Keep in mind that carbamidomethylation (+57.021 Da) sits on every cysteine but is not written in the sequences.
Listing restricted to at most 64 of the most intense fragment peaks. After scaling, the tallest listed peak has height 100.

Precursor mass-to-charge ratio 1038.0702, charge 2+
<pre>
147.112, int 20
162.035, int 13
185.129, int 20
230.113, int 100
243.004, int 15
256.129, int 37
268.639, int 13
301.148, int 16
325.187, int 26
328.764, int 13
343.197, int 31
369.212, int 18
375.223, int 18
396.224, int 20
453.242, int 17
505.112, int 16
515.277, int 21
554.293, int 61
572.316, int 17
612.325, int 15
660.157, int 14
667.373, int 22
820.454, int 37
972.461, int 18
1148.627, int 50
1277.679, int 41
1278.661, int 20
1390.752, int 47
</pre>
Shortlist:
1. SAALAGTIIEGASLGFQILDK	fairly high
Elemental formula: C93H155N23O30
Theoretical neutral mass: 2074.1310 Da
Mass error: -2.5 ppm
Share of listed intensity explained: 67%
Bonds covered: 8 of 20
Measured neutral mass: 2074.126 Da
Order not shown by the fragments: S1-A3, A5-I8, G11-L14, G15-I18, L19-D20
Peak annotations: 147.11: y1, 185.13: AL internal, 230.11: b3, 325.19: b4-H2O, 343.20: b4, 375.22: y3, 396.22: b5-H2O, 453.24: b6-H2O, 554.29: b7-H2O, 667.37: b8-H2O, 820.45: y7, 1148.63: y11, 1277.68: y12, 1390.75: y13

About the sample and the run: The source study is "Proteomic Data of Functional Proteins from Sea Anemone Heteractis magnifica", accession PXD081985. Sample details: organism: Heteractis magnifica; material: tentacle tissue. Proteolytic enzyme: trypsin. MS instrument: Q Exactive | fragmentation: HCD.